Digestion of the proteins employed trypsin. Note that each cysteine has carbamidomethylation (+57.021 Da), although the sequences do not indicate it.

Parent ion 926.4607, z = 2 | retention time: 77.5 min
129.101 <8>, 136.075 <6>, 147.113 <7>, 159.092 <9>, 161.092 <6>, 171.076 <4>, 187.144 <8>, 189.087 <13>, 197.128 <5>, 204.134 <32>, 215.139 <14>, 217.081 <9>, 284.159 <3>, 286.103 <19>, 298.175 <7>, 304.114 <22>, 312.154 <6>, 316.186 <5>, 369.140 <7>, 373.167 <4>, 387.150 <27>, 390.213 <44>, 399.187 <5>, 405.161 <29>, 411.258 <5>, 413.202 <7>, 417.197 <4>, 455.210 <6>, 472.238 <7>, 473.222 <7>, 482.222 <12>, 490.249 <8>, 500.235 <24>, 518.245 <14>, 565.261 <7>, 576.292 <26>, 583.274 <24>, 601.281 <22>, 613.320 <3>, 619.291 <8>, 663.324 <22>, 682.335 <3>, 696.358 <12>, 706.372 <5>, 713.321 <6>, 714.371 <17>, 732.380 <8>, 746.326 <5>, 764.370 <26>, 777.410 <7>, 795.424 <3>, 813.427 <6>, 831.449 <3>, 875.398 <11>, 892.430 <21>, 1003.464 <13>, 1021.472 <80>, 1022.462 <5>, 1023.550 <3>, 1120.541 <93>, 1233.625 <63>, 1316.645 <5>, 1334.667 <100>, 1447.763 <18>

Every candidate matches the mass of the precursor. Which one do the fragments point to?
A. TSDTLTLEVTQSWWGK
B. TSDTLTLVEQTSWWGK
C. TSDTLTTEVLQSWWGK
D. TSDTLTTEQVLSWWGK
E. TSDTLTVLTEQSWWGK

It is B, TSDTLTLVEQTSWWGK.

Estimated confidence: very strong
Marked peaks:
ion	m/z
y1-H2O	129.101
y1	147.113
Imm-W	159.092
a2	161.092
b2-H2O	171.076
int(TL-CO)	187.144
b2	189.087
int(TL-H2O)	197.128
y2	204.134
int(TL)	215.139
int(DT)	217.081
b3-H2O	286.103
int(TLT-H2O)	298.175
b3	304.114
int(TLT)	316.186
int(WW)	373.167
b4-H2O	387.150
y3	390.213
b4	405.161
int(SDTL)	417.197
a5	490.249
b5-H2O	500.235
b5	518.245
y4	576.292
b6-H2O	601.281
b6	619.291
y5	663.324
b7-H2O	714.371
b7	732.380
y6	764.370
b8-H2O	813.427
b8	831.449
y7-NH3	875.398
y7	892.430
y8-H2O	1003.464
y8	1021.472
y9	1120.541
y10	1233.625
y11	1334.667
y12	1447.763